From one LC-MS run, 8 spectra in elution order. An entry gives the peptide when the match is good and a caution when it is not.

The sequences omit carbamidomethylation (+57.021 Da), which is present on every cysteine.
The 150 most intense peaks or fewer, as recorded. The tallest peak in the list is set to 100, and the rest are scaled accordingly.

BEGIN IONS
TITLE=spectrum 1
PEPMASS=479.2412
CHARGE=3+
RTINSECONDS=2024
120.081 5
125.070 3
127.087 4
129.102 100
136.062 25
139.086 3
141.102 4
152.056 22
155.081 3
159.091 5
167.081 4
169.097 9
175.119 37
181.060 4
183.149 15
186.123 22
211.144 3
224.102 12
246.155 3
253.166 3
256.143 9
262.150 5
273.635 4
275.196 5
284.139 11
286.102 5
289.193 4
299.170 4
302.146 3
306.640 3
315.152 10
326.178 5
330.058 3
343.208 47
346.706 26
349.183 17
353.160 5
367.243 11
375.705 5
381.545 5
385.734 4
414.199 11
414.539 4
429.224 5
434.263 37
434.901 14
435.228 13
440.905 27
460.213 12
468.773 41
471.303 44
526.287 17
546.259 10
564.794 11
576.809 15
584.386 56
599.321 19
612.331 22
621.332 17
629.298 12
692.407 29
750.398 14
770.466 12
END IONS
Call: GKTDS(+79.97)PWIKPAR (99%)
Bond coverage: 8 of 11
Source protein: Histone-lysine N-methyltransferase EHMT1 (EHMT1, Q9H9B1)
Protein positions: 431-442
Neutral mass: 1434.702 Da
What each peak is: 159.091 imm W, 169.097 b2-NH3, 175.119 y1, 186.123 b2, 246.155 y2, 326.178 y3-NH3, 343.208 y3, 385.734 y6++, 434.263 y7++, 468.773 y8-H3PO4++, 471.303 y4, 526.287 y9-H3PO4++, 576.809 y10-H3PO4++, 584.386 y5, 770.466 y6

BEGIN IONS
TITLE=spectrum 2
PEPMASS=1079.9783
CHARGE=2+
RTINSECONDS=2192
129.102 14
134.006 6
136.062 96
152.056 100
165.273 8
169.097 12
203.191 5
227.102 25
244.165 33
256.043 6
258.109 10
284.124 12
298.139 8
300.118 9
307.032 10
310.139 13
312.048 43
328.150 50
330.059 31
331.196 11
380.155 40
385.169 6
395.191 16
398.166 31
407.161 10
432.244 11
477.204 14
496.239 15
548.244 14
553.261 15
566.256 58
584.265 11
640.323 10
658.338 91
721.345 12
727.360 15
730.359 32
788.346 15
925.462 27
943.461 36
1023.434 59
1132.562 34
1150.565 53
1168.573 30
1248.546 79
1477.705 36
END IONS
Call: EGAASPAPETPQPTS(+79.97)PETSPK (90%)
Bond coverage: 8 of 20
Source protein: Coiled-coil domain-containing protein 9 (CCDC9, Q9Y3X0)
Protein positions: 372-392
Neutral mass: 2157.942 Da
What each peak is: 129.102 y1-H2O, 169.097 int(PA), 227.102 int(PE), 244.165 y2, 258.109 b3, 298.139 int(APE), 310.139 int(PET-H2O), 328.150 int(PET), 331.196 y3, 395.191 int(PAPE), 398.166 b5-H2O, 432.244 y4, 496.239 int(PAPET), 553.261 int(PETPQ), 566.256 b7-H2O, 584.265 b7, 640.323 y6-H2O, 658.338 y6, 727.360 y7-H3PO4, 788.346 y14++, 925.462 y9-H3PO4, 1023.434 y9, 1150.565 y11-H3PO4, 1248.546 y11, 1477.705 y14-H3PO4

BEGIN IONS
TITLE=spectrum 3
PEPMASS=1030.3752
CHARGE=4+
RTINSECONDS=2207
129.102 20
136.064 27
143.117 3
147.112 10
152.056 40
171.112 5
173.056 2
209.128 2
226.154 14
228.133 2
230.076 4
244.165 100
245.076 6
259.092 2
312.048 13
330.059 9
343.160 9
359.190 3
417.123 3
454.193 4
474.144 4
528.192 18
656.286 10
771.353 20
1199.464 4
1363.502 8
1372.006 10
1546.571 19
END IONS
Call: LGGDEDGYEEEEDENSRQS(+79.97)EDDDS(+79.97)ETEKPEADDPK (10%); or LGGDEDGYEEEEDENS(+79.97)RQSEDDDS(+79.97)ETEKPEADDPK (10%); or LGGDEDGYEEEEDENS(+79.97)RQS(+79.97)EDDDSETEKPEADDPK (10%); or LGGDEDGYEEEEDENSRQS(+79.97)EDDDSET(+79.97)EKPEADDPK (5%)
Neutral mass: 4117.472 Da
What each peak is under the best match: 129.102 y1-H2O, 143.117 a2, 147.112 y1, 171.112 b2, 173.056 int(GD), 226.154 y2-H2O, 228.133 b3, 230.076 int(GGD), 244.165 y2, 245.076 int(DE), 259.092 int(EE), 343.160 b4, 359.190 y3, 417.123 int(GDED), 454.193 b5-H2O, 528.192 int(PEADD), 656.286 y6-H2O, 771.353 y7

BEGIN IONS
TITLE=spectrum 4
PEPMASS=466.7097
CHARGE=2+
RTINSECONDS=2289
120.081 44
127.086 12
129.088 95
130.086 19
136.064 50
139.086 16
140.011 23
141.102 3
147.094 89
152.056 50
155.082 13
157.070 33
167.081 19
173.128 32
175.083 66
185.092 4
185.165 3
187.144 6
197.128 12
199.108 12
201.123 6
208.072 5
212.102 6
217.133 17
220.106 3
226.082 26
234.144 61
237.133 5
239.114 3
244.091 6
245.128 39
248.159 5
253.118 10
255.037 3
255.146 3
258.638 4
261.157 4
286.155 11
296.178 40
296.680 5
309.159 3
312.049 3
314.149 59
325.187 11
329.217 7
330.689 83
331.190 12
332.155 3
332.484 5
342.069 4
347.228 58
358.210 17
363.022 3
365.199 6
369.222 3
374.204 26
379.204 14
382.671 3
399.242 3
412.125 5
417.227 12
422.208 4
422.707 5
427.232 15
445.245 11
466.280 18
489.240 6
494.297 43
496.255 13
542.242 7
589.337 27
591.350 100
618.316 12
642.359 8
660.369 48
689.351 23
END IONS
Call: SSS(+79.97)PFLSK (90%); or SS(+79.97)SPFLSK (5%)
Bond coverage: 4 of 7
Source protein: Cyclin-dependent kinase 12 (CDK12, Q9NYV4)
Protein positions: 332-339
Neutral mass: 931.405 Da
What each peak is under the best match: 120.081 imm F, 130.086 y1-NH3, 234.144 y2, 244.091 b3-H3PO4, 296.178 y5++, 296.680 y5++ isotope, 329.217 y3-H2O, 330.689 y6-H3PO4++, 331.190 y6-H3PO4++ isotope, 342.069 b3, 347.228 y3, 358.210 int(PFL), 374.204 y7-H3PO4++, 412.125 int(S(+79.97)PF), 445.245 int(PFLS), 494.297 y4, 591.350 y5, 660.369 y6-H3PO4

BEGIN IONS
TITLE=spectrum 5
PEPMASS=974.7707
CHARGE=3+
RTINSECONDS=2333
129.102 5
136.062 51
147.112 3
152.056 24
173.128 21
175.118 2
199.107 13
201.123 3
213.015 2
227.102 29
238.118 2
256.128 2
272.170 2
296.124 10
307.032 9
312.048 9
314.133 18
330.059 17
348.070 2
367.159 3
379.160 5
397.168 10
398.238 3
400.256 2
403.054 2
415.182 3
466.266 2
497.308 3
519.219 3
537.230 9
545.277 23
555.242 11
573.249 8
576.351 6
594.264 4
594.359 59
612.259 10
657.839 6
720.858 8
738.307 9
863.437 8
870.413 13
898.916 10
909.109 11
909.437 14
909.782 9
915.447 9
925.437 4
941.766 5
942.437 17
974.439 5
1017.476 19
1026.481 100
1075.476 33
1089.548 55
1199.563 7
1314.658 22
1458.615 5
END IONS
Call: SLPESTSAPASGPSDGS(+79.97)PQPCTHPPGPVK (85%)
Bond coverage: 9 of 28
Source protein: NF-kappa-B inhibitor epsilon (NFKBIE, O00221)
Protein positions: 167-195
Neutral mass: 2921.290 Da
What each peak is: 129.102 y1-H2O, 147.112 y1, 173.128 a2, 199.107 int(PE-CO), 201.123 b2, 227.102 int(PE), 238.118 int(SAP-H2O), 256.128 int(SAP), 296.124 int(PES-H2O), 314.133 int(PES), 400.256 y4, 415.182 int(PEST), 497.308 y5, 545.277 y10++, 573.249 int(PESTSA), 594.359 y6, 657.839 y12++, 720.858 y14-H3PO4++, 870.413 b9, 898.916 y18-H3PO4++, 942.437 y19-H3PO4++, 1026.481 y21-H3PO4++, 1075.476 y21++, 1089.548 y10, 1199.563 y25-H3PO4++, 1314.658 y12

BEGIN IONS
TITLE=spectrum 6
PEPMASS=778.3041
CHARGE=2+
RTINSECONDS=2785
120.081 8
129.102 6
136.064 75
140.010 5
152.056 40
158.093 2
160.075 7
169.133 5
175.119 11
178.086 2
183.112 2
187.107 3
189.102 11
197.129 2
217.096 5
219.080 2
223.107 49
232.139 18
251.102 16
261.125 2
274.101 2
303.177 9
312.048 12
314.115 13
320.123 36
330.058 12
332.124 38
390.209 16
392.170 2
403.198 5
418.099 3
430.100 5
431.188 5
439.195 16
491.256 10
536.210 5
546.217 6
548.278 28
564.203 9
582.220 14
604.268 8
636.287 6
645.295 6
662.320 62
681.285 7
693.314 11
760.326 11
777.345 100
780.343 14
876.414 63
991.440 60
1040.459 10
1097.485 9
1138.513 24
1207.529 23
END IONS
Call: SYS(+79.97)FDVDNGTSAGR (99%)
Bond coverage: 11 of 13
Source protein: Isoform 8 of 3',5'-cyclic-AMP phosphodiesterase 4D (PDE4D, Q08499-9)
Protein positions: 28-41
Neutral mass: 1554.594 Da
What each peak is: 120.081 imm F, 158.093 y1-NH3, 175.119 y1, 223.107 a2, 232.139 y2, 251.102 b2, 303.177 y3, 320.123 b3-H3PO4, 390.209 y4, 418.099 b3, 430.100 int(S(+79.97)FD), 491.256 y5, 548.278 y6, 582.220 b5-H3PO4, 604.268 y12-H3PO4++, 645.295 y7-NH3, 662.320 y7, 681.285 b6-H3PO4, 760.326 y8-NH3, 876.414 y9, 991.440 y10, 1138.513 y11, 1207.529 y12-H3PO4

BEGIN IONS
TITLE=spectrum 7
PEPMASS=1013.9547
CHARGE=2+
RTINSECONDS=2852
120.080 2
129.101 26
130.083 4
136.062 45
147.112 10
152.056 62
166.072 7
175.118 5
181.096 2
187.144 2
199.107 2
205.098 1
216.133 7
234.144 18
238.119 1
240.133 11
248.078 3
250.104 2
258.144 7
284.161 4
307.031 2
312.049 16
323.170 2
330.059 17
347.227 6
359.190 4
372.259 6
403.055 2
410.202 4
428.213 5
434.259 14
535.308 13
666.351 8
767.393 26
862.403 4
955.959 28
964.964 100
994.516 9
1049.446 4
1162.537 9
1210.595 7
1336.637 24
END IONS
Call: KETSFGS(+79.97)SENITMTSLSK (70%); or KETS(+79.97)FGSSENITMTSLSK (25%)
Source protein: Synergin gamma (SYNRG, Q9UMZ2)
Protein positions: 929-946
Neutral mass: 2025.895 Da
What each peak is under the best match: 120.080 imm F, 129.101 y1-H2O, 130.083 y1-NH3, 147.112 y1, 205.098 int(FG), 216.133 y2-H2O, 234.144 y2, 240.133 b2-H2O, 258.144 b2, 347.227 y3, 359.190 b3, 428.213 b4-H2O, 434.259 y4, 535.308 y5, 666.351 y6, 767.393 y7, 964.964 precursor-H3PO4++, 994.516 y9, 1049.446 b10-H3PO4, 1162.537 b11-H3PO4, 1210.595 y11, 1336.637 y13-H3PO4

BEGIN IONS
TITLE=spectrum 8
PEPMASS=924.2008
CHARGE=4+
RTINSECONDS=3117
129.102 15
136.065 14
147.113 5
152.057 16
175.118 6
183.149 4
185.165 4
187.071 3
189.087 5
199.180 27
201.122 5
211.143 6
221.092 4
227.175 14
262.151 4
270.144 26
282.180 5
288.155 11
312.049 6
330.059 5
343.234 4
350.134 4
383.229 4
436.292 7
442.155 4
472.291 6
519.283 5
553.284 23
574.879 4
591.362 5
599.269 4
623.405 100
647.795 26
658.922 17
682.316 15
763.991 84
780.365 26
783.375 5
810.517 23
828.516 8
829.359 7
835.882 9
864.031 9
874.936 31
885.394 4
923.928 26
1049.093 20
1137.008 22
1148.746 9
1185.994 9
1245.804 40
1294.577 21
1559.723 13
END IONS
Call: ILSS(+79.97)MGNDDKSSIAGS(+79.97)EDAEPLAPPIKPIKPVTR (20%); or ILS(+79.97)SMGNDDKSSIAGS(+79.97)EDAEPLAPPIKPIKPVTR (20%); or ILSSMGNDDKSS(+79.97)IAGS(+79.97)EDAEPLAPPIKPIKPVTR (20%); or ILSSMGNDDKS(+79.97)SIAGS(+79.97)EDAEPLAPPIKPIKPVTR (15%)
Neutral mass: 3692.774 Da
What each peak is under the best match: 175.118 y1, 183.149 int(PL-CO), 187.071 int(DA), 199.180 a2, 201.122 int(LS), 211.143 int(PL), 227.175 b2, 270.144 int(SSI-H2O), 282.180 int(PLA), 288.155 int(SSI), 383.229 b4-H3PO4, 436.292 int(PPIK), 472.291 y4, 574.879 y10++, 623.405 y11++, 658.922 y12++, 763.991 y14++, 810.517 y7, 828.516 y15++, 864.031 y16++, 1049.093 y20-H3PO4++, 1148.746 y10, 1245.804 y11

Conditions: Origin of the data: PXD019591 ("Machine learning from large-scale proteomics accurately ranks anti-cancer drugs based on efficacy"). The sample was sourced from Homo sapiens. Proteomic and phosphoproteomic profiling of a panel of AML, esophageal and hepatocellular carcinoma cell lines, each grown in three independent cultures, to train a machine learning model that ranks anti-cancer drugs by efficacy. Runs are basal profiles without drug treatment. The sample: material: cancer cell line. Protein digestion was performed with trypsin. The measurements were made on Q Exactive Plus.